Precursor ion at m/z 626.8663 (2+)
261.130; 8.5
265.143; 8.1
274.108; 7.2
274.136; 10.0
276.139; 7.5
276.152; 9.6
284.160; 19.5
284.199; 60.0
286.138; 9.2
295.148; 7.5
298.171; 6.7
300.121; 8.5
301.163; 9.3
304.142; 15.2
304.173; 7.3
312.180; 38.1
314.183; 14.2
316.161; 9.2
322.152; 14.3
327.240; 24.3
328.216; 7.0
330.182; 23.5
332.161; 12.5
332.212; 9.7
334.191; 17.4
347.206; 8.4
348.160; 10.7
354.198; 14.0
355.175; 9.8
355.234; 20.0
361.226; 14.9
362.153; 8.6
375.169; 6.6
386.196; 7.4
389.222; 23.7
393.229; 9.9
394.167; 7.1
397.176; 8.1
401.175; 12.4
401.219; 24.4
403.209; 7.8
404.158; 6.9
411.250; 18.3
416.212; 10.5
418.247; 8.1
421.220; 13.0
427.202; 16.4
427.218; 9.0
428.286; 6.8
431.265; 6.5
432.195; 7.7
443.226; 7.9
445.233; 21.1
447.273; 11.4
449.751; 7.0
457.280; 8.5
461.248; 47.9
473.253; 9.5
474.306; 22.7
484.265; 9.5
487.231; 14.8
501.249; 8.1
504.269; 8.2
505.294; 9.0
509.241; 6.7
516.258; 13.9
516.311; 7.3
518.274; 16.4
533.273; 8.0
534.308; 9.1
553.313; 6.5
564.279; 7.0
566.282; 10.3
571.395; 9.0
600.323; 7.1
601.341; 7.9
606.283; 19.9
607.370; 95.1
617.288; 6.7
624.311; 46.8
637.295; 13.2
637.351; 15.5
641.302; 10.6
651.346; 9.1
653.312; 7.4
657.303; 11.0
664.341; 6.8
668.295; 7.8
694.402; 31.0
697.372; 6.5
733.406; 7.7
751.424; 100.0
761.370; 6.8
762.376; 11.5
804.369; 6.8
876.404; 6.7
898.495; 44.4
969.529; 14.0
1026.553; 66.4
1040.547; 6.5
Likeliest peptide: LIGAFGSPVVHR
Assignment confidence: 99%
PTMs: none
Calculated monoisotopic mass: 1251.7088 Da
Precursor mass error: +7.4 ppm
Explained intensity: 37%
Measured neutral mass: 1251.718 Da
Order not fixed by the main ion series: P8-V9, H11-R12
Peak labels: 312.180 -> y2; 411.250 -> y3; 607.370 -> y5; 694.402 -> y6; 751.424 -> y7; 898.495 -> y8; 449.751 -> y8²⁺; 969.529 -> y9; 1026.553 -> y10; 284.199 -> b3; 355.234 -> b4; 327.240 -> a4; 284.160 -> int SPV; 389.222 -> int IGAF

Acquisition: Species: Hordeum vulgare. Sample conditions: strain: Morex. Peptides were generated by digestion with trypsin. Note that the instrument was maXis.